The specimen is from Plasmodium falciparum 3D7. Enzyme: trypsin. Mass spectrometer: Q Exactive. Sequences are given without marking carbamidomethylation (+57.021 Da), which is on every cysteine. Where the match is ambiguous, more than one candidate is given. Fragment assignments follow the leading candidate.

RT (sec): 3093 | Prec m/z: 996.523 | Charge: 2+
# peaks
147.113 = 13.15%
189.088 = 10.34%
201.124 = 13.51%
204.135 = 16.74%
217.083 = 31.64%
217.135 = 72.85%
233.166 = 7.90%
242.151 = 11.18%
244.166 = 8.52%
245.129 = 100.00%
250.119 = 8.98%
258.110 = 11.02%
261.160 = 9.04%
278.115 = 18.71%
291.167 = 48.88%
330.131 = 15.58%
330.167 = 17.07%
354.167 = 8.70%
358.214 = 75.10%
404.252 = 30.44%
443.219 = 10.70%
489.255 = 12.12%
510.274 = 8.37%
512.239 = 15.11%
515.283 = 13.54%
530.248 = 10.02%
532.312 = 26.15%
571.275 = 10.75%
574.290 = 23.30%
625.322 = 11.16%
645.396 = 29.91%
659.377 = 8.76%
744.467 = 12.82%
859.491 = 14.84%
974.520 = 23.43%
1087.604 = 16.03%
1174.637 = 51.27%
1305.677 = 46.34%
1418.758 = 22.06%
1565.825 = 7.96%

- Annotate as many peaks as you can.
  147.113 (y1 +K), 204.135 (y2 +G), 291.167 (y3 +S), 404.252 (y4 +I), 532.312 (y5 +Q), 645.396 (y6 +L), 744.467 (y7 +V), 859.491 (y8 +D), 974.520 (y9 +D), 1087.604 (y10 +I), 1174.637 (y11 +S), 1305.677 (y12 +M), 1418.758 (y13 +L), 1565.825 (y14 +F), 217.083 (b2 +TD), 330.167 (b3 +L), 574.290 (b5 +PF), 515.283 (y5-NH3), 189.088 (a2), 201.124 (int(SI)), 217.135 (int(PF-CO)), 233.166 (int(FL-CO)), 242.151 (int(LQ)), 245.129 (int(PF)), 261.160 (int(FL)), 330.131 (int(DDV)), 358.214 (int(LPF)), 443.219 (int(IDDV)), 489.255 (int(PFLM))

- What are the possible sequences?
  TDLPFLMSIDDVLQISGK
Confidence: 99%
Other candidates: none close

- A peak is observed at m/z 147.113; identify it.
  m/z 147.113 is labelled y1, which refers to the last residue (K), charge 1+.

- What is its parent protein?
  Elongation factor Tu (PF3D7_1330600, Q8IE20), residues 318 to 335.

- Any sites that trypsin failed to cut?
  The peptide contains none.